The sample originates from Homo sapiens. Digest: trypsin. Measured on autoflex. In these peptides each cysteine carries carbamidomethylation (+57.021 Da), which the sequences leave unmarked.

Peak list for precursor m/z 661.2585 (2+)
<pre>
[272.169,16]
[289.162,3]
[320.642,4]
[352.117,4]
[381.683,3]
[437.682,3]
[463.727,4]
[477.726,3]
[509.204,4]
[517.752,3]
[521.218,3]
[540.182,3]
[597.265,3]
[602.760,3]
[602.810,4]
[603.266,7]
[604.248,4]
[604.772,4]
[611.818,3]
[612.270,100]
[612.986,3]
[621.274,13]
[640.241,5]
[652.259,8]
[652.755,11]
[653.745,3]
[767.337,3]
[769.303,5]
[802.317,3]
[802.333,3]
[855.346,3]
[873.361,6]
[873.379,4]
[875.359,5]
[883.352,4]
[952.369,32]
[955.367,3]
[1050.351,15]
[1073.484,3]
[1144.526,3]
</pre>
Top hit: [Gln->pyro-Glu]-QGEEEGRNS[Phospho]PR
Est. probability: 90%
Modified residues: cyclisation to pyroglutamate on the N-terminus and phosphorylation on S9
Molecular formula: C48H77N18O24P
Calculated monoisotopic mass: 1320.5096 Da
Precursor error: -5.4 ppm
Cleavages seen: 3 of 10
Protein: Nuclear body protein SP140 (SP140, Q13342)
Position in protein: 269-279
Measured neutral mass: 1320.502 Da
Fragment matches: 272.17 is y2, 769.30 is b7, 883.35 is b8, 1050.35 is b9, 463.73 is y8-H3PO4++, 952.37 is b9-H3PO4, 612.27 is precursor-H3PO4++, 652.26 is precursor-H2O++, 652.76 is precursor-NH3++